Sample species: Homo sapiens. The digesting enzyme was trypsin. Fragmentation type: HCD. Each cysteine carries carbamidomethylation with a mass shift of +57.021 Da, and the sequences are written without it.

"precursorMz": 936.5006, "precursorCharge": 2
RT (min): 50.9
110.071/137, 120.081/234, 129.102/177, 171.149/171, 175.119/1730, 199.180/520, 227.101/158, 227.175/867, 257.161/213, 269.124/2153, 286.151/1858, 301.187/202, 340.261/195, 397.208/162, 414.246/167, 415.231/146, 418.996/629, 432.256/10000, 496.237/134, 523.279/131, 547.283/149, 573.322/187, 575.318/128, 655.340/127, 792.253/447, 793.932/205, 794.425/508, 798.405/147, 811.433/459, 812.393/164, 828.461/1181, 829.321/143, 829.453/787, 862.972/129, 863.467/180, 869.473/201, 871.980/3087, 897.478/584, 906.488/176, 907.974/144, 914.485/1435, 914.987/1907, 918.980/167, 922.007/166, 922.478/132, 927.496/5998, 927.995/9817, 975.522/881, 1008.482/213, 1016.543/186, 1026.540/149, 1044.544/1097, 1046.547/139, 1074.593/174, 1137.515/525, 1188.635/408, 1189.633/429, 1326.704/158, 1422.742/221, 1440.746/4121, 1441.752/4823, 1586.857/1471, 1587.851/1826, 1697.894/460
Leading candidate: ERPTSLNVFPLADGTVR [99%]
PTMs: none; Calculated monoisotopic mass: 1870.9901 Da; Matched intensity: 83%; Bonds covered: 9 of 16; From protein: C-Jun-amino-terminal kinase-interacting protein 3 (MAPK8IP3, Q9UPT6); Residues: 203-219; Taxon: Homo sapiens; Neutral mass: 1870.987 Da
Fragment annotation:
110.071/137 unassigned, 120.081/234 F immonium, 129.102/177 unassigned, 171.149/171 unassigned, 175.119/1730 y1, 199.180/520 unassigned, 227.101/158 unassigned, 227.175/867 unassigned, 257.161/213 y2-NH3, 269.124/2153 b2-NH3, 286.151/1858 b2, 301.187/202 unassigned, 340.261/195 unassigned, 397.208/162 int. PLAD, 414.246/167 y4-H2O, 415.231/146 y4-NH3, 418.996/629 unassigned, 432.256/10000 y4, 496.237/134 unassigned, 523.279/131 unassigned, 547.283/149 y5, 573.322/187 unassigned, 575.318/128 unassigned, 655.340/127 unassigned, 792.253/447 unassigned, 793.932/205 y15^2, 794.425/508 unassigned, 798.405/147 b7, 811.433/459 y8-NH3, 812.393/164 unassigned, 828.461/1181 y8, 829.321/143 unassigned, 829.453/787 unassigned, 862.972/129 y16-H2O^2, 863.467/180 y16-NH3^2, 869.473/201 unassigned, 871.980/3087 y16^2, 897.478/584 b8, 906.488/176 unassigned, 907.974/144 unassigned, 914.485/1435 unassigned, 914.987/1907 unassigned, 918.980/167 unassigned, 922.007/166 unassigned, 922.478/132 unassigned, 927.496/5998 precursor-H2O^2, 927.995/9817 precursor-NH3^2, 975.522/881 y9, 1008.482/213 unassigned, 1016.543/186 unassigned, 1026.540/149 b9-H2O, 1044.544/1097 b9, 1046.547/139 unassigned, 1074.593/174 y10, 1137.515/525 unassigned, 1188.635/408 y11, 1189.633/429 y11 isotope, 1326.704/158 unassigned, 1422.742/221 b13-H2O, 1440.746/4121 b13, 1441.752/4823 b13 isotope, 1586.857/1471 y15, 1587.851/1826 y15 isotope, 1697.894/460 b16